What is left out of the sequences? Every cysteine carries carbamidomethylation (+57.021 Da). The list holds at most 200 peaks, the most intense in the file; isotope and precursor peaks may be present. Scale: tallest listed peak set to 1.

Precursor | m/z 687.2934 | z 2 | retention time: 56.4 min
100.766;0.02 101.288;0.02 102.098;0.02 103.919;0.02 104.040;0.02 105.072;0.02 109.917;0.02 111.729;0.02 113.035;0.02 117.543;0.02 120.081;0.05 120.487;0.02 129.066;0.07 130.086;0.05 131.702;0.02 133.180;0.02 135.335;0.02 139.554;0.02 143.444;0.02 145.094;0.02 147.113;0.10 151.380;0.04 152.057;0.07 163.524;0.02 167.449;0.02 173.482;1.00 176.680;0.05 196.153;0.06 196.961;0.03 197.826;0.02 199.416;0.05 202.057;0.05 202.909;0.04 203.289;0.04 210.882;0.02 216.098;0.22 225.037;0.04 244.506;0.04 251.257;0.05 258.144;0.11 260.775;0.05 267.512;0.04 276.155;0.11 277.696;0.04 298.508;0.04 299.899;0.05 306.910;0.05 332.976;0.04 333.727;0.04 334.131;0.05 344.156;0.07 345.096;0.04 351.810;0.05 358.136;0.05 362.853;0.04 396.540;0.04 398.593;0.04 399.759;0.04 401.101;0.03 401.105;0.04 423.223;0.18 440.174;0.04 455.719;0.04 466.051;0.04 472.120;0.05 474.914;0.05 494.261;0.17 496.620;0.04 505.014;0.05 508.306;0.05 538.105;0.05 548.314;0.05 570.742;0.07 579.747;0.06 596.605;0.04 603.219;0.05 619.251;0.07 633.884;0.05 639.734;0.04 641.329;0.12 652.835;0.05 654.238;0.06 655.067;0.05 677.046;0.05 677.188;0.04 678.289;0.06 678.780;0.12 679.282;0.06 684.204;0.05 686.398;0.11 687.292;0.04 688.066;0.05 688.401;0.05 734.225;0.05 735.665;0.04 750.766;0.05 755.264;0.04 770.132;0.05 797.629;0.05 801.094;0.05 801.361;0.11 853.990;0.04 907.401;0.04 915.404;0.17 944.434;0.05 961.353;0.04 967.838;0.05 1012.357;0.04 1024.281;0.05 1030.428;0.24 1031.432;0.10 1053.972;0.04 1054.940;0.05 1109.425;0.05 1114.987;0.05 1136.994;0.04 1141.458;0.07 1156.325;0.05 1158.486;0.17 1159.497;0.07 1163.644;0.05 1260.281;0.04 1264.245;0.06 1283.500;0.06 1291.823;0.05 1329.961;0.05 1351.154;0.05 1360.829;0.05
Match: TNQDNCFAFEK
Confidence: very strong
Mods: only the fixed ones; Mass error: +0.4 ppm; Bonds covered: 9 of 10; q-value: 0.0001; Neutral mass: 1372.572 Da; Residues the ladder does not order: T1-N2
Ion assignments:
120.081,immonium F
130.086,y(1)-NH3
147.113,y(1)
216.098,b(2)
258.144,y(2)-H2O
276.155,y(2)
344.156,b(3)
358.136,int NQD
423.223,y(3)
494.261,y(4)
570.742,y(9)-H2O++
579.747,y(9)++
641.329,y(5)
678.289,precursor-H2O++
678.780,precursor-NH3++
679.282,precursor-NH3++ isotope
687.292,precursor++
801.361,y(6)
915.404,y(7)
1030.428,y(8)
1031.432,y(8) isotope
1141.458,y(9)-NH3
1158.486,y(9)
1159.497,y(9) isotope

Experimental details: The biological material was derived from Chlamydomonas reinhardtii. Soluble secretome of mating Chlamydomonas reinhardtii gametes (plus and minus mixed) was analysed to find proteases and cleaved extracellular matrix proteins such as pherophorins. Proteins were fractionated by SDS-PAGE gel slices and identified by LC-MS/MS. Runs are replicate secretome preparations without a comparison between conditions. Recorded for this sample: material: soluble secretome of mating gametes; extract: SDS-PAGE gel slice, tryptic digest. Digested with trypsin. Fragmentation by HCD; spectra measured on Orbitrap Fusion.